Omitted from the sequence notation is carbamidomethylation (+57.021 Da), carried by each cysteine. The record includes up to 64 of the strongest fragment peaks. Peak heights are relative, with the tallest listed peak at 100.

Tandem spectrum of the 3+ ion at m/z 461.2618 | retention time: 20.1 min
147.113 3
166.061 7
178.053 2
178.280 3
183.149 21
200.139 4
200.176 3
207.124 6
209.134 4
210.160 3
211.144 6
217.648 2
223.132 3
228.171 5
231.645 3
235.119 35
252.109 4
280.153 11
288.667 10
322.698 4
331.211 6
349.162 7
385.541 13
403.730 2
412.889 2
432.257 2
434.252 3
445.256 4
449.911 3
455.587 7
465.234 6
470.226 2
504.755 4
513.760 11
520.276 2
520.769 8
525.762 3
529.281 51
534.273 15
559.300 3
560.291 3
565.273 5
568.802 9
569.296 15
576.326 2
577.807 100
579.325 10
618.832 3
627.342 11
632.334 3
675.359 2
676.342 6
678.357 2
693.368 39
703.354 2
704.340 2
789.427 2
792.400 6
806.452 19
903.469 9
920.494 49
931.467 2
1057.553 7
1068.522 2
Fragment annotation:
147.113: y1
432.257: y3
579.325: y4
693.368: y5
806.452: y6
403.730: y6(2+)
920.494: y7
1057.553: y8
529.281: y8(2+)
577.807: y9(2+)
385.541: y9(3+)
627.342: y10(2+)
228.171: b2
231.645: b4(2+)
576.326: b5
288.667: b5(2+)
675.359: y5-18
676.342: y5-17
789.427: y6-17
903.469: y7-17
520.276: y8-18(2+)
520.769: y8-17(2+)
568.802: y9-18(2+)
569.296: y9-17(2+)
618.832: y10-17(2+)
210.160: b2-18
211.144: b2-17
445.256: b4-17
223.132: b4-17(2+)
559.300: b5-17
280.153: b5-17(2+)
200.176: a2
455.587: p-17(3+)
207.124: PH-28 internal
235.119: PH internal
252.109: HN internal
349.162: PHN internal
Proposed sequence: KVPHNINFREK (99%)
PTMs: none
Molecular formula: C62H100N20O16
Mass error: +0.7 ppm
Matched intensity: 79%
Bond coverage: 9 of 10
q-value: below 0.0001
Neutral mass: 1380.764 Da
Order taken from the database: R9-E10

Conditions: Species listed for the study: Homo sapiens and Mus musculus. Recorded for this sample: genotype: JMJD5 catalytically dead mutant. Proteins were proteolysed with trypsin. These are HCD spectra acquired on Orbitrap Fusion Lumos.